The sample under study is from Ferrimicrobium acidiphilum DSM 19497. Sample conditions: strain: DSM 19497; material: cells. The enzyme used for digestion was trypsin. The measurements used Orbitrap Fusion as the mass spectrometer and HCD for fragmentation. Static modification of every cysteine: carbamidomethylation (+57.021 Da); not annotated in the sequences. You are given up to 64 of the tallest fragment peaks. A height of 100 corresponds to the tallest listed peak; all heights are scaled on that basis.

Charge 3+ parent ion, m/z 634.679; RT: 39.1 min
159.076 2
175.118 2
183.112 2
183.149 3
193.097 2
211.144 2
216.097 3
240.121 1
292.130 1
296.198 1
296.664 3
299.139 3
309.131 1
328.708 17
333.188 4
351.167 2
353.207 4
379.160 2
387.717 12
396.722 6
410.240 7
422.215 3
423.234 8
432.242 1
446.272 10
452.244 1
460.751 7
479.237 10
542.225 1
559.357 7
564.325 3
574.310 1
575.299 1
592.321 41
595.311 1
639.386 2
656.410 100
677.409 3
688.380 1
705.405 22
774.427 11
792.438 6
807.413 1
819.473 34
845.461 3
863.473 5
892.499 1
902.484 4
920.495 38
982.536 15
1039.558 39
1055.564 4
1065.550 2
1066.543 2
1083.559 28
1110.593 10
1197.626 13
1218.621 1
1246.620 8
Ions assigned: 175.118 y1 +R, 333.188 y3 +SA, 446.272 y4 +L, 559.357 y5 +I, 656.410 y6 +P, 328.708 y6++, 819.473 y7 +Y, 410.240 y7++, 982.536 y8 +Y, 1039.558 y9 +G, 1110.593 y10 +A, 1197.626 y11 +S, 309.131 b3 +HGN, 422.215 b4 +I, 479.237 b5 +G, 240.121 b5++, 592.321 b6 +L, 296.664 b6++, 705.405 b7 +I, 353.207 b7++, 792.438 b8 +S, 396.722 b8++, 863.473 b9 +A, 432.242 b9++, 920.495 b10 +G, 460.751 b10++, 1083.559 b11 +Y, 1246.620 b12 +Y, 639.386 y6-NH3, 574.310 b6-H2O, 575.299 b6-NH3, 688.380 b7-NH3, 774.427 b8-H2O, 387.717 b8-H2O++, 845.461 b9-H2O, 423.234 b9-H2O++, 902.484 b10-H2O, 1065.550 b11-H2O, 564.325 a6, 677.409 a7, 892.499 a10, 1055.564 a11, 1218.621 a12, 159.076 int. SA, 183.149 int. PI-CO, 211.144 int. PI, 216.097 int. SAG, 292.130 int. AGY, 379.160 int. SAGY
Proposed peptide: HGNIGLISAGYYPILSAR, 99%
Modified residues: none
Explained intensity: 97%
Organism: Ferrimicrobium acidiphilum
Measured neutral mass: 1901.015 Da
Residues whose order the peaks leave open: H1-N3, S16-A17